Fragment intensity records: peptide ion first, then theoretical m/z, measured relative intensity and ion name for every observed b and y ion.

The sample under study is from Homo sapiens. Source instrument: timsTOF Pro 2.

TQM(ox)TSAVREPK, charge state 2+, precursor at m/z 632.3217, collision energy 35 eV
230.1135 | 970 (b2) / 699.4148 | 1000 (y6)
786.4468 | 475 (y7) / 887.4945 | 525 (y8)
1034.5299 | 456 (y9)

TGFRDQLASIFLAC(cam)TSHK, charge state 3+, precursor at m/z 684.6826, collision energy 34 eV
289.1401 | 635 (b5²⁺) / 408.7053 | 259 (y7²⁺)
445.2299 | 1000 (b8²⁺) / 488.7460 | 318 (b9²⁺)
632.2820 | 129 (y5) / 703.3192 | 694 (y6)
710.8828 | 141 (b13²⁺) / 818.4155 | 129 (b7)
947.4857 | 588 (y16²⁺) / 953.4674 | 529 (b17²⁺)
963.4717 | 318 (y8) / 976.4847 | 259 (b9)
1076.5558 | 706 (y9) / 1089.5687 | 141 (b10)
1163.5878 | 118 (y10)

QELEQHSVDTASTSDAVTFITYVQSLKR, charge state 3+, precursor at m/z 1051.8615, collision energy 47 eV
476.2302 | 147 (b8²⁺) / 503.3300 | 280 (y4)
627.8639 | 1000 (y10²⁺) / 678.3877 | 440 (y11²⁺)
850.3739 | 147 (b16²⁺) / 950.4319 | 187 (b18²⁺)
994.5680 | 280 (y8) / 1102.0657 | 147 (y20²⁺)
1107.6521 | 760 (y9) / 1195.1160 | 600 (y22²⁺)
1355.7682 | 573 (y11)

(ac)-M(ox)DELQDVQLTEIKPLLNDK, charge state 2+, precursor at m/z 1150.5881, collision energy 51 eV
376.1827 | 691 (y3) / 547.2068 | 400 (b4)
675.2654 | 182 (b5) / 699.4036 | 182 (y6)
790.2924 | 218 (b6) / 827.4985 | 873 (y7)
889.3608 | 1000 (b7) / 940.5826 | 418 (y8)
1170.6729 | 600 (y10)

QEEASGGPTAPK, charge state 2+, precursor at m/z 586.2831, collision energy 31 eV
244.1656 | 554 (y2) / 315.2027 | 133 (y3)
416.2504 | 711 (y4) / 513.3031 | 554 (y5)
570.3246 | 145 (y6) / 627.3461 | 735 (y7)
714.3781 | 1000 (y8) / 785.4152 | 253 (y9)
914.4578 | 289 (y10)

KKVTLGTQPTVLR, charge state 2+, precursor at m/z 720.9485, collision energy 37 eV
257.1972 | 667 (b2) / 356.2656 | 104 (b3)
457.3133 | 115 (b4) / 488.3191 | 406 (y4)
570.3973 | 417 (b5) / 585.3719 | 104 (y5)
627.4188 | 271 (b6) / 713.4305 | 865 (y6)
728.4665 | 104 (b7) / 814.4781 | 927 (y7)
856.5251 | 302 (b8) / 871.4996 | 333 (y8)
984.5837 | 875 (y9) / 1085.6313 | 1000 (y10)
1184.6997 | 490 (y11) / 1312.7947 | 771 (y12)